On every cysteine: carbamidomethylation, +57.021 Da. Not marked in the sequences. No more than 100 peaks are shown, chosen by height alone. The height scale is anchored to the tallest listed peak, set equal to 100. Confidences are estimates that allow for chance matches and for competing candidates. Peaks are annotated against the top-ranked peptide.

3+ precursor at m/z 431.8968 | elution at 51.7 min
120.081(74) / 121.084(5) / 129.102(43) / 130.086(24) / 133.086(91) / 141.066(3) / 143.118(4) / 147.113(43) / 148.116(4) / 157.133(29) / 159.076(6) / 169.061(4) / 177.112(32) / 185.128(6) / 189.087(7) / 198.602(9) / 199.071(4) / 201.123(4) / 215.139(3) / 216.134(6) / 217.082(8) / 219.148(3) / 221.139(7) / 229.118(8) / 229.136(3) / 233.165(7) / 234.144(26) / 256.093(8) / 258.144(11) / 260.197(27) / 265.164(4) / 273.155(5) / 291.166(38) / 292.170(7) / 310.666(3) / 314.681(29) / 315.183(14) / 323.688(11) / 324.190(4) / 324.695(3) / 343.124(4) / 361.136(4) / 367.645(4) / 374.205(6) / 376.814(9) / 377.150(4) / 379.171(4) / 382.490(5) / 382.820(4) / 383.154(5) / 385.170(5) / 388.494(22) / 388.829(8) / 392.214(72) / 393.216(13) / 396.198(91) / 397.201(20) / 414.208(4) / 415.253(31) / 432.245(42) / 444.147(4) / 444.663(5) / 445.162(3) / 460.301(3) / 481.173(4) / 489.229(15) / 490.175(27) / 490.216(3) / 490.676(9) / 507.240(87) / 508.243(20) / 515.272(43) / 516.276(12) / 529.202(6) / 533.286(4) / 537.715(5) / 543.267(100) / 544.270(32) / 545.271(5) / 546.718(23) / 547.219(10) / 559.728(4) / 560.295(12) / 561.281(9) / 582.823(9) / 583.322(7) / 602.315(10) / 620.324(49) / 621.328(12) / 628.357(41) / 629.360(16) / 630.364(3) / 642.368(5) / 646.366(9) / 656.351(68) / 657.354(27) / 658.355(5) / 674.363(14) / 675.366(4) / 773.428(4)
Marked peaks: y1 +K 147.11; y2 +S 234.14; y3 +G 291.17; y4 +T 392.21; y5 +D 507.24; y6 +I 620.32; y6++ 310.67; y11++ 582.82; b4 414.21; b5 +F 561.28; b6 +I 674.36; y1-H2O 129.10; y1-NH3 130.09; y2-H2O 216.13; y3-H2O 273.16; y4-H2O 374.21; y5-H2O 489.23; y5-NH3 490.22; y6-H2O 602.32; b2-H2O 169.06; b4-H2O 396.20; b4-H2O++ 198.60; b5-H2O 543.27; b6-H2O 656.35; a2 159.08; a5 533.29; a6 646.37; int. DT-CO 189.09; int. DT-H2O 199.07; int. ID-CO 201.12; int. DT 217.08; int. ID 229.12; int. DTGS 361.14; immonium F 120.08; immonium F isotope 121.08; y1 isotope 148.12; y3 isotope 292.17; y4 isotope 393.22; b4-H2O isotope 397.20; y5 isotope 508.24; b5-H2O isotope 544.27; b5-H2O 2nd isotope 545.27; y11++ isotope 583.32; y6 isotope 621.33; b6-H2O isotope 657.35; b6-H2O 2nd isotope 658.36; b6 isotope 675.37
Interpretation: EGARFIIDTGSK
Confidence in the match: 0.99
Monoisotopic mass: 1292.6725 Da
Precursor mass error: -3.0 ppm
Bond coverage: 9 of 11
Protein match: Cyclin-K (LOC113500279, A0A7E5W9C4)
Residues: 32-43
Organism: Trichoplusia ni
Residues the ladder does not order: G2-R4

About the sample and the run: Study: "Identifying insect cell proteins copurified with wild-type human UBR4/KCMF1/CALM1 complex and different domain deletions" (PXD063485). The sample is from Trichoplusia ni. Recorded for this sample: strain: High Five cells; material: purified recombinant human UBR4/KCMF1/CALM1 complex with copurified insect proteins; extract: HisTrap affinity and size-exclusion purification. Protease used: trypsin. Mass spectrometer: Orbitrap Exploris 480. Fragmentation method: HCD.